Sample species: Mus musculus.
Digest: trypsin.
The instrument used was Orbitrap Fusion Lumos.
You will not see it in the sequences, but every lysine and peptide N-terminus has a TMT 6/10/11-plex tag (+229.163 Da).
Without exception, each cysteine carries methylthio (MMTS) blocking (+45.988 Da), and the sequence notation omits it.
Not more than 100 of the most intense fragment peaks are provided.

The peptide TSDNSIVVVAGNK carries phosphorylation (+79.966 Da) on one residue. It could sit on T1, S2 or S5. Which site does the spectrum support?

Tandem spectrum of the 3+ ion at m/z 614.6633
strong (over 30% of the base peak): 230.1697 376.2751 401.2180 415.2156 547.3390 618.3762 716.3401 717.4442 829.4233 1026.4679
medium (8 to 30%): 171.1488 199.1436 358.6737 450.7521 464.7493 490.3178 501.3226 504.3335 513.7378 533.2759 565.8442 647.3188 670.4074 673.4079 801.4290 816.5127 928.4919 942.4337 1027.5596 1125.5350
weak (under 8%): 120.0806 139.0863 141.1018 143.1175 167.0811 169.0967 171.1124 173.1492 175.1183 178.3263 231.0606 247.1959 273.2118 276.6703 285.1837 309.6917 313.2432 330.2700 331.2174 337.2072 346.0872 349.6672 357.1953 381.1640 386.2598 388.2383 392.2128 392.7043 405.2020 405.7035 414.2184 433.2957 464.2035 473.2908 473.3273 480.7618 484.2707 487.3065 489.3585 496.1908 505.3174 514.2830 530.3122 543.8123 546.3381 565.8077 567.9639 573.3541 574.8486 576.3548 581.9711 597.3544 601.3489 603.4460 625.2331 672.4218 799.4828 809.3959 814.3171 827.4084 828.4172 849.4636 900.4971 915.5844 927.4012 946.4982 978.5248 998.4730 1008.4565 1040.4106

The location is S5: TSDNS[+79.9663]IVVVAGNK. Judged by b3 at 533.2759 and b4 at 647.3188, the fit is to S5 and not to S2. Placement on S5 fits b1 at 331.2174, b3 at 533.2759 and b4 at 647.3188; placement on T1 does not.

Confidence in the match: 0.99
Interpreted peaks:
376.28 y1
490.32 y2
547.34 y3
618.38 y4
309.69 y4++
717.44 y5
816.51 y6
915.58 y7
331.22 b1
533.28 b3
647.32 b4
814.32 b5
927.40 b6
1026.47 b7
1125.54 b8
473.29 y2-NH3
530.31 y3-NH3
601.35 y4-NH3
799.48 y6-NH3
716.34 b5-H3PO4
829.42 b6-H3PO4
928.49 b7-H3PO4
1008.46 b7-H2O
1027.56 b8-H3PO4
998.47 a7
143.12 int VA-CO
171.11 int VA
171.15 int VV-CO
199.14 int VV
230.17 whole tag